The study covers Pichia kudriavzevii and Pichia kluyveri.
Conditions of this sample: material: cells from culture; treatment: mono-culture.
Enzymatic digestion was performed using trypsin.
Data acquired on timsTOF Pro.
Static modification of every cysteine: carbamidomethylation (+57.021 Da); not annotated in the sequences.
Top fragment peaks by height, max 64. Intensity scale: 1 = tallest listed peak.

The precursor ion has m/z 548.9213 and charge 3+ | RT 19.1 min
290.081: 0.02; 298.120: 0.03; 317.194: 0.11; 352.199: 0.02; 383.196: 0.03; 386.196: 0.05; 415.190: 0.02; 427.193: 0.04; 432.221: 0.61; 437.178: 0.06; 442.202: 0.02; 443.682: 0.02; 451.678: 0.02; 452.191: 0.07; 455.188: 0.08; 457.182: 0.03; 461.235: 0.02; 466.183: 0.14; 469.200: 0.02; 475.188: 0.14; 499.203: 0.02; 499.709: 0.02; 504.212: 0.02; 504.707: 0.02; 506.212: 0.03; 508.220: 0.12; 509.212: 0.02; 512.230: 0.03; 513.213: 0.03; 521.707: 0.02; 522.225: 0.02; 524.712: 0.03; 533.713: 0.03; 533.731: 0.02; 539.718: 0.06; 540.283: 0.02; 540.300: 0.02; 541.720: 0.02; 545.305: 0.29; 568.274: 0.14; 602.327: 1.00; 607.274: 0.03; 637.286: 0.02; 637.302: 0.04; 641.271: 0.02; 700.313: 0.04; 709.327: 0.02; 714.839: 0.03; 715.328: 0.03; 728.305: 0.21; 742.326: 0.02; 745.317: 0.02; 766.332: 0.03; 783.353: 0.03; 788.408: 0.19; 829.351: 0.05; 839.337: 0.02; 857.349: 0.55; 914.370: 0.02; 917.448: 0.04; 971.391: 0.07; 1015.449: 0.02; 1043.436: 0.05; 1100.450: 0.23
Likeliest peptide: DTTHLCEWGIDAAR
Match probability: 99%
Modifications: only the fixed ones
Explained intensity: 75%
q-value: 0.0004
Order not fixed by the main ion series: D1-T2, T3-H4, A12-R14
Fragment matches:
290.081 → internal CE
317.194 → y3
352.199 → internal THL
386.196 → y7-NH3²⁺
415.190 → y4-NH3
427.193 → a4
432.221 → y4
437.178 → b4-H2O
455.188 → b4
512.230 → internal THLC
513.213 → b8-H2O²⁺
540.283 → a5
541.720 → b9-H2O²⁺
545.305 → y5
568.274 → b5
602.327 → y6
607.274 → b10²⁺
700.313 → a6
714.839 → y12²⁺
728.305 → b6
788.408 → y7
829.351 → a7
839.337 → b7-H2O
857.349 → b7
917.448 → y8
1043.436 → b8
1100.450 → b9